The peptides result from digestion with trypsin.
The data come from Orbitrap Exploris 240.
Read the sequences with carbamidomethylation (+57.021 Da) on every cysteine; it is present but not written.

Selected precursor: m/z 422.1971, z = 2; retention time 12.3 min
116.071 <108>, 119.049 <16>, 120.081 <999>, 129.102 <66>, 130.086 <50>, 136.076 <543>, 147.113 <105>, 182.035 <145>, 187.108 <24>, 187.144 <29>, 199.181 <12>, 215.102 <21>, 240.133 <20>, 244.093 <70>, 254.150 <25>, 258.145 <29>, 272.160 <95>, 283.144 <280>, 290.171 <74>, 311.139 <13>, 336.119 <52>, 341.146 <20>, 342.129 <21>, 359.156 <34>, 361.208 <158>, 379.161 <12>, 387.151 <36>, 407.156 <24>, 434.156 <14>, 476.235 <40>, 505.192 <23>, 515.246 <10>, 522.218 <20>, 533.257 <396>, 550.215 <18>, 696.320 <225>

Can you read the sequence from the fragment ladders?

Charge 2+ and m/z 422.1971 put the neutral mass of the precursor at 842.380 Da.

Start at 19.018 (water plus a proton) and follow the y series from the C-terminus:
y1 147.113: +128.095 = K
y2 290.171: +143.058 = E(+14.02)
y3 361.208: +71.037 = A
y4 476.235: +115.027 = D
y5 533.257: +57.022 = G
y6 696.320: +163.063 = Y
Difference between MH+ and the last y ion: 147.07 = F

The matching sequence is FYGDAE(+14.02)K, which has a calculated mass of 842.381 Da.

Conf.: 90%
Peak assignments: immonium F (120.08); y1-H2O (129.10); y1-NH3 (130.09); immonium Y (136.08); y1 (147.11); internal AE(+14.02)-CO (187.11); internal AE(+14.02) (215.10); internal GDA (244.09); y2-H2O (272.16); a2 (283.14); y2 (290.17); b2 (311.14); internal YGD (336.12); y3 (361.21); internal GDAE(+14.02) (387.15); internal YGDA (407.16); y4 (476.24); y5-H2O (515.25); y5 (533.26); y6 (696.32)